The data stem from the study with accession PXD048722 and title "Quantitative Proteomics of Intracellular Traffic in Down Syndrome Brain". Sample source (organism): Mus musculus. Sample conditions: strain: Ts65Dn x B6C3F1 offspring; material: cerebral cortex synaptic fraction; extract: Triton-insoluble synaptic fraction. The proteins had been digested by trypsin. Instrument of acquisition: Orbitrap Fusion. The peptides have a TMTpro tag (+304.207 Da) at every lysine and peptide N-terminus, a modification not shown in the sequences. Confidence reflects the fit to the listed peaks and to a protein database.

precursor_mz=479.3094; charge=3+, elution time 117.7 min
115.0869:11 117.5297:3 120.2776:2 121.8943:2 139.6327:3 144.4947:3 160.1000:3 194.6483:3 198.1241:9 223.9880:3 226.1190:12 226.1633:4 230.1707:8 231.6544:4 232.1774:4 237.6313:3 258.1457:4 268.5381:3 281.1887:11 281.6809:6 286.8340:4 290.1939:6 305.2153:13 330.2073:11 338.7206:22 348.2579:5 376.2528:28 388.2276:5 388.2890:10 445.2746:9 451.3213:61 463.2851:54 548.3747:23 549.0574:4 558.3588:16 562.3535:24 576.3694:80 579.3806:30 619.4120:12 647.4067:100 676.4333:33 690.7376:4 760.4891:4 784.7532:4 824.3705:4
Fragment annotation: y1+ +K at 451.3213, y1++ at 226.1633, y2+ +Q at 579.3806, y2++ at 290.1939, y3+ +P at 676.4333, y3++ at 338.7206, b1+ +A at 376.2528, b2+ +S at 463.2851, b3+ +L at 576.3694, b4+ +A at 647.4067, b5+ +L at 760.4891, y2-NH3+ at 562.3535, y2-NH3++ at 281.6809, y3-NH3++ at 330.2073, b2-H2O+ at 445.2746, b3-H2O+ at 558.3588, a1+ at 348.2579, a3+ at 548.3747, a4+ at 619.4120, PQ-CO internal at 198.1241, PQ internal at 226.1190, whole tag at 305.2153
Leading candidate: ASLALPQK [very high]
PTMs: only the fixed ones; Calculated monoisotopic mass: 1434.9055 Da; Precursor error: +0.6 ppm; Bonds covered: 7 of 7; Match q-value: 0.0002; Protein: Treacle protein (Tcof1, O08784); Precursor neutral mass: 1434.906 Da; Order not shown by the fragments: none